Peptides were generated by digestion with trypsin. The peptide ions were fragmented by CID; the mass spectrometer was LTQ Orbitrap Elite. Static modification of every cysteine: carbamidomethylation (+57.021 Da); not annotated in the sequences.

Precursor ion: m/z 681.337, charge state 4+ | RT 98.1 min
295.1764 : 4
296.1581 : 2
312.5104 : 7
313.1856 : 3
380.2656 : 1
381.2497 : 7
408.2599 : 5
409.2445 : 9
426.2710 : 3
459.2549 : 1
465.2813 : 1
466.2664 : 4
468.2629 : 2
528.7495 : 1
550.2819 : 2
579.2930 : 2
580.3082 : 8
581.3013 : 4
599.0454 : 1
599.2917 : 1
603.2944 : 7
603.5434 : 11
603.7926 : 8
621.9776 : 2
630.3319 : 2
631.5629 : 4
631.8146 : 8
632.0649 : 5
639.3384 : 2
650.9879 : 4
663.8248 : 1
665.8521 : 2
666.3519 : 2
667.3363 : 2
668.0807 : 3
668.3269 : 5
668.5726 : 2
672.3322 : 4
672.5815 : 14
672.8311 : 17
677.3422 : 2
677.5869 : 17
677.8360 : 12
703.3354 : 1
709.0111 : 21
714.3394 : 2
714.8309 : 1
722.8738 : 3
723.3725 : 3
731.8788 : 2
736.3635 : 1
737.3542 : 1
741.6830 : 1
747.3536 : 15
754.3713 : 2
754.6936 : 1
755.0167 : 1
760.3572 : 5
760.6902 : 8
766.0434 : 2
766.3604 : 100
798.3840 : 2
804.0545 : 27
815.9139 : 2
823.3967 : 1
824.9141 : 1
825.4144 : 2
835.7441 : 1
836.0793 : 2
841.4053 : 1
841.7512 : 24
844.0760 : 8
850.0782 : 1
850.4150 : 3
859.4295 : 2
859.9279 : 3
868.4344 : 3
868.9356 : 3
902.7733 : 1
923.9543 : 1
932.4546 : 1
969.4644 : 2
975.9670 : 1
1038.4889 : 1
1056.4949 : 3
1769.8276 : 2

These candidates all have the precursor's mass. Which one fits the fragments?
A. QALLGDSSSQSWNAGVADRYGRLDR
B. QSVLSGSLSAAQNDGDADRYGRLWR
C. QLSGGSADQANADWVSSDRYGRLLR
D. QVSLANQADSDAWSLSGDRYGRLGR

The answer is A, QALLGDSSSQSWNAGVADRYGRLDR. Matched ions (b and y): 18 for A, 5 for B, 1 for C and 2 for D.

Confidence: high, 99%
Annotation: 468.26 = y(7)(2+), 312.51 = y(7)(3+), 639.34 = y(11)(2+), 731.88 = y(13)(2+), 824.91 = y(14)(2+), 550.28 = y(14)(3+), 868.43 = y(15)(2+), 579.29 = y(15)(3+), 621.98 = y(16)(3+), 650.99 = y(17)(3+), 709.01 = y(19)(3+), 747.35 = y(20)(3+), 766.36 = y(21)(3+), 804.05 = y(22)(3+), 603.29 = y(22)(4+), 841.75 = y(23)(3+), 631.56 = y(23)(4+), 313.19 = b(3), 426.27 = b(4), 850.08 = b(24)(3+), 459.25 = y(7)-H2O(2+), 630.33 = y(11)-H2O(2+), 665.85 = y(12)-H2O(2+), 722.87 = y(13)-H2O(2+), 723.37 = y(13)-NH3(2+), 815.91 = y(14)-H2O(2+), 859.93 = y(15)-NH3(2+), 923.95 = y(16)-NH3(2+), 295.18 = b(3)-H2O, 296.16 = b(3)-NH3, 408.26 = b(4)-H2O, 409.24 = b(4)-NH3, 465.28 = b(5)-H2O, 466.27 = b(5)-NH3, 580.31 = b(6)-H2O, 667.34 = b(7)-H2O, 668.33 = b(7)-NH3, 754.37 = b(8)-H2O, 841.41 = b(9)-H2O, 969.46 = b(10)-H2O, 1056.49 = b(11)-H2O, 603.54 = y(22)(4+) isotope, 603.79 = y(22)(4+) 2nd isotope, 631.81 = y(23)(4+) isotope, 632.06 = y(23)(4+) 2nd isotope, 666.35 = y(12)-H2O(2+) isotope, 825.41 = y(14)(2+) isotope, 850.42 = b(24)(3+) isotope, 868.94 = y(15)(2+) isotope